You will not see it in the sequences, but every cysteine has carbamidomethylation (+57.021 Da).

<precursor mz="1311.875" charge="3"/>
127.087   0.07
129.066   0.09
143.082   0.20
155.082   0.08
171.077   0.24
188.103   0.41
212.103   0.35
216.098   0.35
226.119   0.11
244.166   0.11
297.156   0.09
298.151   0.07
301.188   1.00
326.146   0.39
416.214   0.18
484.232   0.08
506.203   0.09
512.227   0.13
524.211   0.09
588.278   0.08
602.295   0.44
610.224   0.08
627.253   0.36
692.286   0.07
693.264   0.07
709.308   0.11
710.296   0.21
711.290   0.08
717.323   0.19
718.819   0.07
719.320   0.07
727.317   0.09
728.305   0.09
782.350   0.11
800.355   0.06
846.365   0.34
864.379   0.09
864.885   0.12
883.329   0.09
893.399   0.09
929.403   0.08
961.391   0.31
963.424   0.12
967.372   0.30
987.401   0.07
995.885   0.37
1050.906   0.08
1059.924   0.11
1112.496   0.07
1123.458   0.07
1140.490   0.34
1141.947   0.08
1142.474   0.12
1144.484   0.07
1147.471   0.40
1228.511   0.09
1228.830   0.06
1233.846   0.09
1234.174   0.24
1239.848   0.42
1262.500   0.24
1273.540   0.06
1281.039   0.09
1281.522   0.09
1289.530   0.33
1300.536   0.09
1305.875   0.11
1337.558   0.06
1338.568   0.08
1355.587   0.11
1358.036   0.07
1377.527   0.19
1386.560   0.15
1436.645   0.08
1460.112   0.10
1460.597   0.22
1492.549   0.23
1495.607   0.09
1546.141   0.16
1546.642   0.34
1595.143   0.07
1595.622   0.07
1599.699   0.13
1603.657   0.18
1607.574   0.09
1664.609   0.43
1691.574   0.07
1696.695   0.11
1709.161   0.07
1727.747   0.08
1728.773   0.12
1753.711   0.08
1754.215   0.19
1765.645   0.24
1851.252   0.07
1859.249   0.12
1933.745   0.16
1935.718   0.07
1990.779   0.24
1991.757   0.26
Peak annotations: 301.188 [y3], 602.295 [y5], 1664.609 [y14], 1239.848 [y33+++], 188.103 [a2], 1147.471 [y9], 326.146 [int. PNN], 995.885 [y18++], 627.253 [int. PNNWD], 216.098 [b2], 212.103 [int. PN], 1546.642 [y28++ 13C], 846.365 [y7], 1289.530 [y23++], 961.391 [y8], 967.372 [y17++], 1262.500 [y10], 1765.645 [y15], 1990.779 [y18], 1492.549 [y12], 710.296 [b6-NH3], 1377.527 [y11], 1754.215 [y31++ 13C], 717.323 [y6], 416.214 [y4], 1603.657 [y29++], 1933.745 [y17], 1546.141 [y28++], 1386.560 [y25++], 512.227 [int. PNNW], 1859.249 [y33++], 963.424 [b17-NH3++], 244.166 [y2], 1696.695 [y30++], 1355.587 [b12], 226.119 [int. PQ], 1305.875 [parent-NH3+++], 1059.924 [y19++], 709.308 [b6-H2O], 1460.112 [y26++], 728.305 [int. PNNWDT], 1607.574 [y13], 727.317 [b6], 524.211 [b5-NH3], 1495.607 [y27++], 297.156 [int. PQA], 883.329 [y15++], 1338.568 [b12-NH3], 1050.906 [y19-H2O++], 155.082 [int. GP], 1753.711 [y31++], 588.278 [int. PQAYQ], 1358.036 [y24++], 1595.143 [y29-NH3++], 127.087 [int. GP-CO], 1144.484 [b10-NH3], 1337.558 [b12-H2O]
Peptide call: NTPNNWDTAFGHPQAYQGPATGDDDDWDEDWDGPK isolated at M+1, 90%
PTMs: none
Monoisotopic mass: 3931.5895 Da
Precursor neutral mass: 3932.603 Da (M+1 peak)

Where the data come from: The sample is from Homo sapiens. Fragmentation technique: HCD.